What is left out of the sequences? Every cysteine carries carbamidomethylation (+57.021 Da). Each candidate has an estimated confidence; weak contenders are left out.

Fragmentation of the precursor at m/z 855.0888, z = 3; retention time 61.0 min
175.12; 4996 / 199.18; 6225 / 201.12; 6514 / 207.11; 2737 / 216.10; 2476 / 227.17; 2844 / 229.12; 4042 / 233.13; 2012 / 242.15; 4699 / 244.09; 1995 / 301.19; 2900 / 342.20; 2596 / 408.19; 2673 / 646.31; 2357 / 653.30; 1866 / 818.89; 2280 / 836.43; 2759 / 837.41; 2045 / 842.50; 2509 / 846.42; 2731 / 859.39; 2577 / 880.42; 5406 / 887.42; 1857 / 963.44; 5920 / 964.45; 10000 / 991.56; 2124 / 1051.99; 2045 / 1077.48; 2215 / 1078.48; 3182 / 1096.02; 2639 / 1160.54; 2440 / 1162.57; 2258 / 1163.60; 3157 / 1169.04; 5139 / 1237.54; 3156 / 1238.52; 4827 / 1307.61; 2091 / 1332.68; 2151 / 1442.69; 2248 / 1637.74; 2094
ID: LLFSSELHGHSFSQLCGHITHR [highly likely, 90%]
Explained intensity: 29%
Species: Homo sapiens
Fragment ions:
* 175.12 = y1+
* 199.18 = a2+
* 207.11 = y3++
* 227.17 = b2+
* 818.89 = y14++
* 880.42 = y7+
* 887.42 = y15++
* 1051.99 = y18++
* 1160.54 = y20-NH3++
* 1169.04 = y20++
* 1442.69 = b13+

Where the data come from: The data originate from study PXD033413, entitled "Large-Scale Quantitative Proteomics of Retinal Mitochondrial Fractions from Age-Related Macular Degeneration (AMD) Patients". The sample comes from Homo sapiens. Sample details: material: retinal pigment epithelium, organelle-enriched fraction; clinical group: early AMD (Minnesota Grading System stage 2). The digest was prepared with trypsin. The peptides were measured on Orbitrap Fusion Lumos.